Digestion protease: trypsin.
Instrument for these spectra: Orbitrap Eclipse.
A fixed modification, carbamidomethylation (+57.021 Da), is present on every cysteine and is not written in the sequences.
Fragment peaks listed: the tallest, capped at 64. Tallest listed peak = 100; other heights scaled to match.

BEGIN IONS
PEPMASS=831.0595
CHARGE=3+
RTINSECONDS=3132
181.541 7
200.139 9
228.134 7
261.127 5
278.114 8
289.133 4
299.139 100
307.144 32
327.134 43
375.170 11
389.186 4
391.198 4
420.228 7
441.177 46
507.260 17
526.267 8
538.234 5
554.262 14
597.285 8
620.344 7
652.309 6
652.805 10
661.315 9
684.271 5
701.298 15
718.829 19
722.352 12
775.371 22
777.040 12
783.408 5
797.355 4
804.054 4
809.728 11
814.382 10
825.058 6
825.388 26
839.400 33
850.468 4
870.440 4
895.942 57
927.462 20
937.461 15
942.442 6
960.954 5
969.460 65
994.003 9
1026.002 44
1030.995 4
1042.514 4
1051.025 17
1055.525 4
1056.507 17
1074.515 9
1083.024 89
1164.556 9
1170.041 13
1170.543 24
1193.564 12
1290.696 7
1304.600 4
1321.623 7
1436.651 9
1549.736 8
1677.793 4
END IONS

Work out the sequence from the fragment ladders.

The precursor ion (m/z 831.0595, charge 3+) has a neutral mass of 2490.157 Da.

y series, reading in from the C-terminus, initial value water plus a proton (19.018):
y2 307.144: +288.126 = a gap (could be C(+57.02) + K, in either order)
y3 420.228: +113.084 = L/I
y4 507.260: +87.032 = S
y5 620.344: +113.084 = L/I
y6 783.408: +163.064 = Y
y7 870.440: +87.032 = S
y8 927.462: +57.022 = G
y9 1056.507: +129.045 = E
y10 1193.564: +137.057 = H
y11 1321.623: +128.059 = Q
y12 1436.651: +115.028 = D
y13 1549.736: +113.085 = L/I
y14 1677.793: +128.057 = Q
Taking the last y ion from MH+ leaves 813.37 = an unresolved gap

b ladder from the N-terminus, baseline proton = 1.007:
b2 327.134: +326.127 = a gap consistent with Y + Y
b3 441.177: +114.043 = N
b4 554.262: +113.085 = L/I
b5 701.298: +147.036 = M(+15.99)
b6 814.382: +113.084 = L/I
b7 942.442: +128.060 = Q
b8 1055.525: +113.083 = L/I
b9 1170.543: +115.018 = D

Result: [326.127]NLM(+15.99)LQLDQHEGSYLSL[288.126], incomplete where a mass is shown. Mass does not tell L from I, so L stands for either.

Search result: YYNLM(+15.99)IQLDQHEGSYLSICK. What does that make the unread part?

326.127 = YY (calculated 326.127)
288.126 = C(+57.02)K (calculated 288.126)
The peptide's calculated mass is 2490.156 Da.

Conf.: 0.99
What each peak is:
m/z 200.139: int(NL-CO)
m/z 228.134: int(NL)
m/z 261.127: int(LM(+15.99))
m/z 278.114: int(YN)
m/z 289.133: y2-H2O
m/z 299.139: a2
m/z 307.144: y2
m/z 327.134: b2
m/z 375.170: int(NLM(+15.99))
m/z 389.186: int(M(+15.99)IQ)
m/z 391.198: int(YNL)
m/z 420.228: y3
m/z 441.177: b3
m/z 507.260: y4
m/z 526.267: a4
m/z 538.234: int(YNLM(+15.99))
m/z 554.262: b4
m/z 597.285: y10^2
m/z 620.344: y5
m/z 652.309: y11-H2O^2
m/z 652.805: y11-NH3^2
m/z 661.315: y11^2
m/z 684.271: b5-NH3
m/z 701.298: b5
m/z 718.829: y12^2
m/z 722.352: y18^3
m/z 775.371: y13^2
m/z 783.408: y6
m/z 797.355: b6-NH3
m/z 809.728: prec-CH4SO^3
m/z 814.382: b6
m/z 825.058: prec-H2O^3
m/z 825.388: prec-NH3^3
m/z 839.400: y14^2
m/z 870.440: y7
m/z 895.942: y15^2
m/z 927.462: y8
m/z 937.461: y16-CH4SO^2
m/z 942.442: b7
m/z 960.954: y16-NH3^2
m/z 969.460: y16^2
m/z 994.003: y17-CH4SO^2
m/z 1026.002: y17^2
m/z 1051.025: y18-CH4SO^2
m/z 1055.525: b8
m/z 1056.507: y9
m/z 1074.515: y18-NH3^2
m/z 1083.024: y18^2
m/z 1164.556: y19^2
m/z 1170.543: b9
m/z 1193.564: y10
m/z 1304.600: y11-NH3
m/z 1321.623: y11
m/z 1436.651: y12
m/z 1549.736: y13
m/z 1677.793: y14